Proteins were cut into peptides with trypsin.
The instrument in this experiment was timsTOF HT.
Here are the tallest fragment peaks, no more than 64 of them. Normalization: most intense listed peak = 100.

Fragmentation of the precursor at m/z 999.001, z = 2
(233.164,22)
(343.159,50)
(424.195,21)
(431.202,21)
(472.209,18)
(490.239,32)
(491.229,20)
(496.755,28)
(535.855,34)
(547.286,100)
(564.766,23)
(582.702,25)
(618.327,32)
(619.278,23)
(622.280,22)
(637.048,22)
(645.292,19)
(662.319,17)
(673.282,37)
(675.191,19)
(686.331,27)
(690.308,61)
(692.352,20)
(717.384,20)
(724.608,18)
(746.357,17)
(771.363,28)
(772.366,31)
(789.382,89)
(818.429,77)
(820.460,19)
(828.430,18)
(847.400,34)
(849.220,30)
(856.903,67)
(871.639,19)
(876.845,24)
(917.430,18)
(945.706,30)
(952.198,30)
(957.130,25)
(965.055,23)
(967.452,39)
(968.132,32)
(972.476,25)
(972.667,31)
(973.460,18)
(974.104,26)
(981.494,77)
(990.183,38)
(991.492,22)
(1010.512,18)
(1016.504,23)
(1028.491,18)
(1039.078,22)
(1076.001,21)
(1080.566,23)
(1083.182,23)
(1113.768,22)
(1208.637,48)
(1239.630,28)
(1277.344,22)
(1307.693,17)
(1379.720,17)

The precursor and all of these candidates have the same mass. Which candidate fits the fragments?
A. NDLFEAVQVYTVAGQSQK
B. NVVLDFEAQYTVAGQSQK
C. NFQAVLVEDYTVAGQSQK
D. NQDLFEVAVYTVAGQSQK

Best fit: A

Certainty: confident
What each peak is: 343.159 (b3) | 490.239 (b4) | 547.286 (y5) | 618.327 (y6) | 619.278 (b5) | 673.282 (b6-NH3) | 690.308 (b6) | 717.384 (y7) | 771.363 (b7-H2O) | 772.366 (b7-NH3) | 789.382 (b7) | 818.429 (y8) | 917.430 (b8) | 981.494 (y9) | 1016.504 (b9) | 1080.566 (y10) | 1208.637 (y11) | 1307.693 (y12)